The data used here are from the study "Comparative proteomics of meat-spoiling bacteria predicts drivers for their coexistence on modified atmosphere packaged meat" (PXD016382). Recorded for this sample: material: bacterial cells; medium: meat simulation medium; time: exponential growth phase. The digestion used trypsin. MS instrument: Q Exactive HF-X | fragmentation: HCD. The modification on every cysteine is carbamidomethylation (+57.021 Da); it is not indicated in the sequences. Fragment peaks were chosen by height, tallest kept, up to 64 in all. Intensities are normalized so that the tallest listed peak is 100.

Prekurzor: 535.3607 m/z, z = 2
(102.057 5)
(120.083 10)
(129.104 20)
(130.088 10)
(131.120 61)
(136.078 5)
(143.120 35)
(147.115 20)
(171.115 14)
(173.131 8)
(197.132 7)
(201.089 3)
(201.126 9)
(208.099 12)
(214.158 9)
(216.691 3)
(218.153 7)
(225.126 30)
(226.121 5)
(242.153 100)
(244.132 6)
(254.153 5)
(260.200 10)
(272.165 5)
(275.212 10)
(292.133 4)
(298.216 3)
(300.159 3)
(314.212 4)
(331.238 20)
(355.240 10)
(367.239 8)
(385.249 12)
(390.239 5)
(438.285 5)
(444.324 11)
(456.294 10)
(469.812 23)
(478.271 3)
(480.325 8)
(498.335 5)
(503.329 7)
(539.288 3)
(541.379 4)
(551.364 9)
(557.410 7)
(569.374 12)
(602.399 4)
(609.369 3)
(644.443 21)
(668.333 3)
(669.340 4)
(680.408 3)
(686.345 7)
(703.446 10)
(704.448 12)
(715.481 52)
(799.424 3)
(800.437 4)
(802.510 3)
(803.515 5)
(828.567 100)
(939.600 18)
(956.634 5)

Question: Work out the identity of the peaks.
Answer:
| m/z | ion |
|---|---|
| 129.104 | y1-H2O |
| 130.088 | y1-NH3 |
| 147.115 | y1 |
| 173.131 | internal SL-CO |
| 201.126 | internal SL |
| 214.158 | a2 |
| 225.126 | b2-NH3 |
| 242.153 | b2 |
| 254.153 | internal LAS-H2O |
| 260.200 | y2 |
| 272.165 | internal LAS |
| 298.216 | internal LLA |
| 314.212 | y3-NH3 |
| 331.238 | y3 |
| 355.240 | b3 |
| 385.249 | internal LASL |
| 444.324 | y4 |
| 469.812 | y9-H2O(2+) |
| 557.410 | y5 |
| 609.369 | b6-NH3 |
| 644.443 | y6 |
| 715.481 | y7 |
| 828.567 | y8 |
| 939.600 | y9-NH3 |
| 956.634 | y9 |

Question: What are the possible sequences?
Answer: LQLASLLALK
Conf.: 99%

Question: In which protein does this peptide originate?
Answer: ABC transporter ATP-binding protein (CNY62_06685, A0A291BY22, Brochothrix thermosphacta), residues 146 to 155; the same sequence is also encoded elsewhere (other genes: 1).

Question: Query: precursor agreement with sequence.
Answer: From the calculated m/z, 535.3526, an error of +15.1 ppm follows.

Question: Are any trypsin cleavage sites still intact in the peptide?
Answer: No, none.